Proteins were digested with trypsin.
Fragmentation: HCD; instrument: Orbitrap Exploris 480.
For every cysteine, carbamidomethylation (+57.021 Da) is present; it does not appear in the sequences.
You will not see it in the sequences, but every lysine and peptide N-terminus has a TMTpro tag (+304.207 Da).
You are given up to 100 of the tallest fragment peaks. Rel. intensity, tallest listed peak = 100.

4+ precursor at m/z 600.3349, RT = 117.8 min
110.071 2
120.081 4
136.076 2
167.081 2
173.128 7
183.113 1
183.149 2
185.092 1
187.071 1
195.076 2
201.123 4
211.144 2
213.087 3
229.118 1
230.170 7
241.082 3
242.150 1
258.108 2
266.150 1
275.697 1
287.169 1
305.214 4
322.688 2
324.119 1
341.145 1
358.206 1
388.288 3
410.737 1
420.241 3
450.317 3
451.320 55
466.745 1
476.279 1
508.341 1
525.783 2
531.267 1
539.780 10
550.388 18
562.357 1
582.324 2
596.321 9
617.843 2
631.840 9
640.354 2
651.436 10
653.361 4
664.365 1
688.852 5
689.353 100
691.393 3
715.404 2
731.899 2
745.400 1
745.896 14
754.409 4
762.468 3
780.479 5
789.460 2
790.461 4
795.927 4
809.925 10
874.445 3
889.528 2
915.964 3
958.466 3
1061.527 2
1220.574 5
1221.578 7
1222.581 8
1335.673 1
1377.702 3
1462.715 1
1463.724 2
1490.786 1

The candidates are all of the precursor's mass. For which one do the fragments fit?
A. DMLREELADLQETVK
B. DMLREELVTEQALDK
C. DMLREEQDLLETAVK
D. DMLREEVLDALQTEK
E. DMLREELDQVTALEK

Selected: A, DMLREELADLQETVK.

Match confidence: 99%
Fragment annotation: int(TV-CO) at 173.128, int(TV-H2O) at 183.113, int(AD) at 187.071, int(TV) at 201.123, int(DL) at 229.118, int(LQ) at 242.150, int(QE) at 258.108, y2^2 at 275.697, intact tag at 305.214, b4^2 at 410.737, b1 at 420.241, y1 at 451.320, b5-NH3^2 at 466.745, b6-NH3^2 at 531.267, b6^2 at 539.780, y2 at 550.388, b7^2 at 596.321, b8^2 at 631.840, y3 at 651.436, b3 at 664.365, b9^2 at 689.353, b10^2 at 745.896, y4-H2O at 762.468, y4 at 780.479, b11^2 at 809.925, b12^2 at 874.445, b13-H2O^2 at 915.964, b6-NH3 at 1061.527, b9 at 1377.702, b10 at 1490.786